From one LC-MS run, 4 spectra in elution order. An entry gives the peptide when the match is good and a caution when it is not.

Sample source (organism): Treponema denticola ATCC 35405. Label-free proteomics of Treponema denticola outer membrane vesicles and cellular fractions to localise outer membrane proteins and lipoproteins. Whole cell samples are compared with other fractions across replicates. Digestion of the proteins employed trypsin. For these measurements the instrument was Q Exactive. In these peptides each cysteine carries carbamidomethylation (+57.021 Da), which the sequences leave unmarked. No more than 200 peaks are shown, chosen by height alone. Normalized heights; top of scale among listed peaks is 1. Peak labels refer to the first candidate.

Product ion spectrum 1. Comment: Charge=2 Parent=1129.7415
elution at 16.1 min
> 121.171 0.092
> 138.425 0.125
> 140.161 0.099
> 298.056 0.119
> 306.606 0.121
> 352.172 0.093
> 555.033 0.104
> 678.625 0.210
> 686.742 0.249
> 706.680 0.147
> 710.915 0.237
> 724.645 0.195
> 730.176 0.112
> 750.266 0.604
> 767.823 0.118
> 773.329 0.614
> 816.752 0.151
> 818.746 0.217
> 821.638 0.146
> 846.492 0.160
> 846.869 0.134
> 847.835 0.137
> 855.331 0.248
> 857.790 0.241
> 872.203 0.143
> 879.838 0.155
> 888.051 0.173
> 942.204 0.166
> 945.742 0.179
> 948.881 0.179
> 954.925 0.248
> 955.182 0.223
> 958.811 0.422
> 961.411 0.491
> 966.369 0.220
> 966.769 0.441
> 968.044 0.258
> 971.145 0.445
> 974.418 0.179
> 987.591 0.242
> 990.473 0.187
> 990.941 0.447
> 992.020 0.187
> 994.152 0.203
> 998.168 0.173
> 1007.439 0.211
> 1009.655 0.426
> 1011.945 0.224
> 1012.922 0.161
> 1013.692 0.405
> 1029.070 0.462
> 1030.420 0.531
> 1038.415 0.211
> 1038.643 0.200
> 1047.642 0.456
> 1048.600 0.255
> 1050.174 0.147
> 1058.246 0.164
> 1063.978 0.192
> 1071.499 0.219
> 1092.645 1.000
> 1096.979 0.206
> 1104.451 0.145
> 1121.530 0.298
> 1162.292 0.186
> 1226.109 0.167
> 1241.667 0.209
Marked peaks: no assignments
Likeliest peptide: none found

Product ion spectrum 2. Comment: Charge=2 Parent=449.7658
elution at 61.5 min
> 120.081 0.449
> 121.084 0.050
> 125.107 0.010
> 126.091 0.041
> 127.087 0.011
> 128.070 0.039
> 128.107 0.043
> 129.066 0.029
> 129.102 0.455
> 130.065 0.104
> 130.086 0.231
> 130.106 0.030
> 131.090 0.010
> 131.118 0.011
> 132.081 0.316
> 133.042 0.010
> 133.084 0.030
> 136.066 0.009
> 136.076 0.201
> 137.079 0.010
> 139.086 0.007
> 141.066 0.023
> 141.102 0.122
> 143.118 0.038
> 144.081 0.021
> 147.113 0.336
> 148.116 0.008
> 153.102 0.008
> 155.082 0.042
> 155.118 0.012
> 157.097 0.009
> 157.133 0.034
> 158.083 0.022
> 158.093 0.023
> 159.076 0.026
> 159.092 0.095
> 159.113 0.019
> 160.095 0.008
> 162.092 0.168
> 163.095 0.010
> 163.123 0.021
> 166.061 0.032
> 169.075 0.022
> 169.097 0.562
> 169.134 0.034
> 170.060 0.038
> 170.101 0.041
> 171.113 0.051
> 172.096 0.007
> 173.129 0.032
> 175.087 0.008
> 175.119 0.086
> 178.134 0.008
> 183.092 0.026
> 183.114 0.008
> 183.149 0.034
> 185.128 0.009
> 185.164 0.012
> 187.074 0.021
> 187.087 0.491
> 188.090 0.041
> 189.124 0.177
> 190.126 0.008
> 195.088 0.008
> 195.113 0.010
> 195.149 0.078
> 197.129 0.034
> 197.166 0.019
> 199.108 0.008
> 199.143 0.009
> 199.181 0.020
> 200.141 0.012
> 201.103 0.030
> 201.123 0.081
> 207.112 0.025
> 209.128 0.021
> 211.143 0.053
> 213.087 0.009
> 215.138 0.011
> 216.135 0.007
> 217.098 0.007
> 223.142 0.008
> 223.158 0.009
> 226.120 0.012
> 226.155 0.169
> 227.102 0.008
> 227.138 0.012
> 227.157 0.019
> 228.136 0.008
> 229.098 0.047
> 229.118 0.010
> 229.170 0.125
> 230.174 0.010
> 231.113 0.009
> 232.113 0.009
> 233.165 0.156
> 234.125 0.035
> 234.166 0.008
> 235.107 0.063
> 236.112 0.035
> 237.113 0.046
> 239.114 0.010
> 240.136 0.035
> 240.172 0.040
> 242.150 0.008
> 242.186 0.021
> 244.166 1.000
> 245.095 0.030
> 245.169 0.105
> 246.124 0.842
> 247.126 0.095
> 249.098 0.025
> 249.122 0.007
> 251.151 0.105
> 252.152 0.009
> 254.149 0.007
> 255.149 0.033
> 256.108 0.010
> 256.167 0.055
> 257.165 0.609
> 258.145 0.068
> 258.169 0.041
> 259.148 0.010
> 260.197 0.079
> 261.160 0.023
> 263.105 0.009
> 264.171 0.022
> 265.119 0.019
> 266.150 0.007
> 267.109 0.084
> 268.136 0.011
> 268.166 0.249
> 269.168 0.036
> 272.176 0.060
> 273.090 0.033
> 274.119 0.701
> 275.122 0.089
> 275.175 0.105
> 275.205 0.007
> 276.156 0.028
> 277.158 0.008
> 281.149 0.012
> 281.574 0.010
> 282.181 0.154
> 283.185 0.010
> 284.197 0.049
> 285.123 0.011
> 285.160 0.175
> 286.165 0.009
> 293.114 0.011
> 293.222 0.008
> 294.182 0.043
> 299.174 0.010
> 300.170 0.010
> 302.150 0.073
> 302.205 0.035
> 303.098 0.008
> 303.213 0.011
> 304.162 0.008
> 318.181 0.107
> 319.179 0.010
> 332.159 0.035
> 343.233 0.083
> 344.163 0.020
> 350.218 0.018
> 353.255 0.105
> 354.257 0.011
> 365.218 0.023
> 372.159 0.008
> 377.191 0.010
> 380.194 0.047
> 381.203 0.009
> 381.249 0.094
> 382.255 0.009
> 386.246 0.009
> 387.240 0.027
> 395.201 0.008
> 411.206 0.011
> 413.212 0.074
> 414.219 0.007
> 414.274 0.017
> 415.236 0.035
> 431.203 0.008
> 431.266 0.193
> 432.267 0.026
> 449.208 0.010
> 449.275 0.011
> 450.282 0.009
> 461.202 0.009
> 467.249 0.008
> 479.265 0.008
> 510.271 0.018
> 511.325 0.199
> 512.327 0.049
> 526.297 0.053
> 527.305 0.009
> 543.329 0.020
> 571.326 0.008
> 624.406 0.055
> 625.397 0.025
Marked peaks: no assignments
Likeliest peptide: no peptide assigned

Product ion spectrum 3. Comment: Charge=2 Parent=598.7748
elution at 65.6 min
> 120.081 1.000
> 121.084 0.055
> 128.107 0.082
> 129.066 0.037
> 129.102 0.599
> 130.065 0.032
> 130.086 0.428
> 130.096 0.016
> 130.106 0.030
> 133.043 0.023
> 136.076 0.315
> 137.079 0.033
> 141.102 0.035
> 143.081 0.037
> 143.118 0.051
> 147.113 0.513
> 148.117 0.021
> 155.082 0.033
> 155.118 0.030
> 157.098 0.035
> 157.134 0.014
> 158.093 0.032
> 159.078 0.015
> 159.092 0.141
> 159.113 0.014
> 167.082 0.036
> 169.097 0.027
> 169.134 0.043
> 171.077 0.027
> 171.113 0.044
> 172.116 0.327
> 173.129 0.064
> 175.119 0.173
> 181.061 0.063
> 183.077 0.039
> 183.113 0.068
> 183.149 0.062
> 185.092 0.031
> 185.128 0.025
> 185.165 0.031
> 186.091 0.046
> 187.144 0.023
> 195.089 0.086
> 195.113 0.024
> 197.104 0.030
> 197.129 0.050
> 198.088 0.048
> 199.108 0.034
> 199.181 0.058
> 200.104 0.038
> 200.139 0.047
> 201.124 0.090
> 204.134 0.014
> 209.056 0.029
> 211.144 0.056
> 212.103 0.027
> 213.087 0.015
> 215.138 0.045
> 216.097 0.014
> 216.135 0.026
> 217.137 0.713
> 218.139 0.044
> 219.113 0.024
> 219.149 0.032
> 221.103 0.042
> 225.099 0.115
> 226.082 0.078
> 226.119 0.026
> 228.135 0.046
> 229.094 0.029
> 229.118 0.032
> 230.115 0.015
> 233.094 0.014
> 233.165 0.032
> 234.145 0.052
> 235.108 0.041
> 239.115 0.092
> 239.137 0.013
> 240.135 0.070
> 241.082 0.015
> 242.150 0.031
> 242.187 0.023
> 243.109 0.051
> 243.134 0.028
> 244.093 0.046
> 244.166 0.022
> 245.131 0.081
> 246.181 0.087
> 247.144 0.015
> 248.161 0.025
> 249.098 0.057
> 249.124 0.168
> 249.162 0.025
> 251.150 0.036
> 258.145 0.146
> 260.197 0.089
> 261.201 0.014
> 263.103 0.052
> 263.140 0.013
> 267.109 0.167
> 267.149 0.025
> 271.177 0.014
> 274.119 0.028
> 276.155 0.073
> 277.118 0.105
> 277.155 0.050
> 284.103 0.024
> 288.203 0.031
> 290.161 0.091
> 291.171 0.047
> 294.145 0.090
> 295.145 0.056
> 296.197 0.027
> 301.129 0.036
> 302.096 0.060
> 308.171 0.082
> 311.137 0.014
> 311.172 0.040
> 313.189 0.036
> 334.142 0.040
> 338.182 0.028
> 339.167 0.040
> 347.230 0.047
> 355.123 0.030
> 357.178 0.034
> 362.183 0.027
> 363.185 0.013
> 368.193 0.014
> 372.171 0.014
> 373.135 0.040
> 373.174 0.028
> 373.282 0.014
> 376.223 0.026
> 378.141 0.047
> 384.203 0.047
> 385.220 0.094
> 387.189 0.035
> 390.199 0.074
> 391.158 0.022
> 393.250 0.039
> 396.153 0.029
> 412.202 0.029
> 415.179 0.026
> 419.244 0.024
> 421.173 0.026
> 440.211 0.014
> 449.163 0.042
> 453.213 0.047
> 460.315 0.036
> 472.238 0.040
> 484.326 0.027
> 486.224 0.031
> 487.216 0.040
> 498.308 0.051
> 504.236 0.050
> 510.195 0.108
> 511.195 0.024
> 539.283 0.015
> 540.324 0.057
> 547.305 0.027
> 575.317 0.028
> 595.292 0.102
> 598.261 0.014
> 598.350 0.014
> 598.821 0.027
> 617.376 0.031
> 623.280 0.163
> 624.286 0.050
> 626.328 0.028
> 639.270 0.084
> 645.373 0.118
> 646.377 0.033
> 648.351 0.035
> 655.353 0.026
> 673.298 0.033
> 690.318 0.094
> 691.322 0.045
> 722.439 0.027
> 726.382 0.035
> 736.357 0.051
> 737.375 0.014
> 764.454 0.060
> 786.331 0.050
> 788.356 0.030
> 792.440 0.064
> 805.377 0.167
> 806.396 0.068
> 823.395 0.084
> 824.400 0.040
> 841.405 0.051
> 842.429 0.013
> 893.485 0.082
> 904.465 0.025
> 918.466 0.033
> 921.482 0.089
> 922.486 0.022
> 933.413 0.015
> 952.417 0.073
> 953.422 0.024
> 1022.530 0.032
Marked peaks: 147.113 y1 +K, 276.155 y2 +E, 390.199 y3 +N, 504.236 y4 +N, 690.318 y5 +W, 952.417 y7 +FD, 245.131 b2 +MI, 129.102 y1-H2O, 130.086 y1-NH3, 258.145 y2-H2O, 373.174 y3-NH3, 486.224 y4-H2O, 487.216 y4-NH3, 673.298 y5-NH3, 217.137 a2, 120.081 imm. F, 159.092 imm. W, 121.084 imm. F+i, 148.117 y1+i, 218.139 a2+i, 691.322 y5+i, 953.422 y7+i
Likeliest peptide: MIFDWNNEK (very likely, 90%)
Theoretical neutral mass: 1195.5332 Da; Precursor error: +1.5 ppm; Order not shown by the fragments: M1-I2, F3-D4
Likely interfering peptide: HEENILSLIK [z=2] - 260.197 y2, 267.109 b2, 373.282 y3, 396.153 b3, 460.315 y4, 510.195 b4, 623.280 b5, 736.357 b6, 823.395 b7

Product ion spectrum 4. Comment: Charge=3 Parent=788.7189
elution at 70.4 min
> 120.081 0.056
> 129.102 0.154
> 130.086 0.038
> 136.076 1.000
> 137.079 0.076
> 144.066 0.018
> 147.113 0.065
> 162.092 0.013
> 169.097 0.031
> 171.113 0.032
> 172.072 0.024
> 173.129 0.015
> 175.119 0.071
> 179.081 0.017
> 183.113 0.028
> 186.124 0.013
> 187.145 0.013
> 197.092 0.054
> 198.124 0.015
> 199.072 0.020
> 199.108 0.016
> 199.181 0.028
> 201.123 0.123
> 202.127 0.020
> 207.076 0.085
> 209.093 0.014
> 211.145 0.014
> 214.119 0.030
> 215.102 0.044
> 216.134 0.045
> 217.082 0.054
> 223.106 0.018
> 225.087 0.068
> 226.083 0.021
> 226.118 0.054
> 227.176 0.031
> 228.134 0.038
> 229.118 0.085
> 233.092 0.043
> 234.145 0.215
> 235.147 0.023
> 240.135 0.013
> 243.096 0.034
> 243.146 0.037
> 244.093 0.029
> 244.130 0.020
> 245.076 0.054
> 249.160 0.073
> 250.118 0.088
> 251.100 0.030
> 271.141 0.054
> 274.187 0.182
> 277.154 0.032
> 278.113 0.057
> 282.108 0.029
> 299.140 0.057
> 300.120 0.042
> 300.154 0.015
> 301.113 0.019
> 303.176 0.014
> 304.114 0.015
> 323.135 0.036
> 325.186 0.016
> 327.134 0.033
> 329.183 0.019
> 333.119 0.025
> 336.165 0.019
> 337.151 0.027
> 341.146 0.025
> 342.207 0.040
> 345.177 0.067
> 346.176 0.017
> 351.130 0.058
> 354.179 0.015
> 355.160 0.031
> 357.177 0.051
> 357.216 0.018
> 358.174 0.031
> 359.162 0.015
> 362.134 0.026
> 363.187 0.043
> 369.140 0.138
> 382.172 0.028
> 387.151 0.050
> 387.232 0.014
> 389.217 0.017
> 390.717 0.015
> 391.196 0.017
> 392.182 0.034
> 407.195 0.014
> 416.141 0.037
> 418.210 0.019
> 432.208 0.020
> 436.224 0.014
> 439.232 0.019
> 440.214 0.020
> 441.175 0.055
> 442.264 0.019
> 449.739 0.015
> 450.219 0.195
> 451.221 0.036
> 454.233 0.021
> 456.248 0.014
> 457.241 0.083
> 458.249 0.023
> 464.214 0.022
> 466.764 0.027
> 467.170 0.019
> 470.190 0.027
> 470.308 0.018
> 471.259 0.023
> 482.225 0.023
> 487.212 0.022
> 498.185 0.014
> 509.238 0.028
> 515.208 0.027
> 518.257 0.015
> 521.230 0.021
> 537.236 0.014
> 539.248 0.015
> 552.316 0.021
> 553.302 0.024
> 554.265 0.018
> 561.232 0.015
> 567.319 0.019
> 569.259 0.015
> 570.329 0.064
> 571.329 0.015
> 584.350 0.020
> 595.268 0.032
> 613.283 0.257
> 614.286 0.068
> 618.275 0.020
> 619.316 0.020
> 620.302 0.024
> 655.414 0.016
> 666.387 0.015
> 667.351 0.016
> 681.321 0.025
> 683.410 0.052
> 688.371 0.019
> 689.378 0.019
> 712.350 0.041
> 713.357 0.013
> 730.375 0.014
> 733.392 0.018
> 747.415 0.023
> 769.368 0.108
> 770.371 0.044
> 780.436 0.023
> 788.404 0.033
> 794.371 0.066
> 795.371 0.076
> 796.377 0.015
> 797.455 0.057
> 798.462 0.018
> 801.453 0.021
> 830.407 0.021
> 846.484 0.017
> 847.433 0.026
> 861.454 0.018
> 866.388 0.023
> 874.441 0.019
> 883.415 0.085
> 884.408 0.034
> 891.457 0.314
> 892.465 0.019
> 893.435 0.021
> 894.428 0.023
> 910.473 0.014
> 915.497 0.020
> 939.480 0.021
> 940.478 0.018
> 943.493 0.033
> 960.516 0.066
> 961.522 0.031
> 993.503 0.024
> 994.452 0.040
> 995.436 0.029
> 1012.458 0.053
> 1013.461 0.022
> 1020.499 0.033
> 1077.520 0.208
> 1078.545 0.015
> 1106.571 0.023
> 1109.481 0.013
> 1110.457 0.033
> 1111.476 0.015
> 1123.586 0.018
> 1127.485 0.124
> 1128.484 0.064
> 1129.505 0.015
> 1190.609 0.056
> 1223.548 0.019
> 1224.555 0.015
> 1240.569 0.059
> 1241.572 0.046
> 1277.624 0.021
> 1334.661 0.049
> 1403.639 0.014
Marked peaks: no assignments
Likeliest peptide: none found